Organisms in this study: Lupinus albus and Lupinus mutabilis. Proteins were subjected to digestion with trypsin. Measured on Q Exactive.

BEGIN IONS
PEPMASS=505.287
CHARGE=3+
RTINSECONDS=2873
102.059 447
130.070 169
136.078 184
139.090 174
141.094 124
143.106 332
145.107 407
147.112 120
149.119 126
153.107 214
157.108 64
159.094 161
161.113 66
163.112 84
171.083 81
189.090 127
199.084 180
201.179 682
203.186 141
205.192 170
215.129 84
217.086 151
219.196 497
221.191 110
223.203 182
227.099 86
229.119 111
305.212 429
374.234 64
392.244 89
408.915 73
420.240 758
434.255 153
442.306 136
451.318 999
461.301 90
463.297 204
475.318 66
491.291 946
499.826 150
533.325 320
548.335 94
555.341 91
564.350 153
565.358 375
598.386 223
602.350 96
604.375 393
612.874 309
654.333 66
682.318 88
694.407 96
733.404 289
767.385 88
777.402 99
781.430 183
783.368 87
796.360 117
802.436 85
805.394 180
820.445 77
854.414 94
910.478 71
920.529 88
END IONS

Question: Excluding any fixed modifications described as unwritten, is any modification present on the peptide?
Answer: Yes, record an iTRAQ 8-plex tag on the N-terminus and an iTRAQ 8-plex tag on K7.

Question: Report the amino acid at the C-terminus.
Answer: K (lysine).

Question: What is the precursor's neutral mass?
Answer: 1512.839 Da, the result of (m/z minus 1.00728) times 3.

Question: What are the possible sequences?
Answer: [+304.2054]-WIESENK[+304.2054] (confidence 0.99)

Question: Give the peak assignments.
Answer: 159.094 immonium W, 305.212 intact tag, 451.318 y1, 463.297 a1, 491.291 b1, 548.335 y2-NH3, 565.358 y2, 604.375 b2, 694.407 y3, 733.404 b3, 781.430 y4, 802.436 b4-H2O, 820.445 b4, 910.478 y5

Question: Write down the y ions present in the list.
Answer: y1, y2, y3, y4 and y5.

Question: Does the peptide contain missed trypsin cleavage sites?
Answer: Zero missed sites.

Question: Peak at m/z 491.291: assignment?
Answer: mz=491.291; ion=b1; description=the first residue (W), charge 1+